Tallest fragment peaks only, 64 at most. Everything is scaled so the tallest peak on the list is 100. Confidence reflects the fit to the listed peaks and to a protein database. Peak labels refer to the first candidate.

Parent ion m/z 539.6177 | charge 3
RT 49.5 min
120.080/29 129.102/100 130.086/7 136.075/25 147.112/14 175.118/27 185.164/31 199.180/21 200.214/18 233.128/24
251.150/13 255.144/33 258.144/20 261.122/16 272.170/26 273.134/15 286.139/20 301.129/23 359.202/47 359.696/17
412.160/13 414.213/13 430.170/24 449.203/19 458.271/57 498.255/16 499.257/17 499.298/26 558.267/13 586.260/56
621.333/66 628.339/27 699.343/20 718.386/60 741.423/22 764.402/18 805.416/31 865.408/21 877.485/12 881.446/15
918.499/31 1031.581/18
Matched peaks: y1 +R at 175.118, y2 +P at 272.170, y3 +S at 359.202, y4 +V at 458.271, y5 +Y at 621.333, y6 +P at 718.386, y6^2 at 359.696, y7 +S at 805.416, y8 +L at 918.499, y9 +L at 1031.581, b2 +(cam)-VE at 286.139, b3 +Y at 449.203, b4 +H at 586.260, b5 +L at 699.343, y2-17 at 255.144, b7-18 at 881.446, a1 at 129.102, a2 at 258.144, a4 at 558.267, internal PY-28 at 233.128, internal HL at 251.150, internal PY at 261.122, internal YH-28 at 273.134, internal YH at 301.129, internal EYH-18 at 412.160, internal YHL at 414.213, internal EYH at 430.170, immonium Y at 136.075
Best hit: (cam)-VEYHLLSPYVSPR
How sure: more likely than not
Close rivals: none
Neutral mass: 1615.831 Da

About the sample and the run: The sample was obtained from Bos taurus. Cells incubated 12 h in RPMI with 20% EV-depleted FCS; EV isolated from supernatant by ultracentrifugation, trypsin-digested; nanoLC-MS/MS on Q Exactive HF with Ultimate 3000; label-free quantification in Progenesis QI, Mascot search. The protease used was trypsin.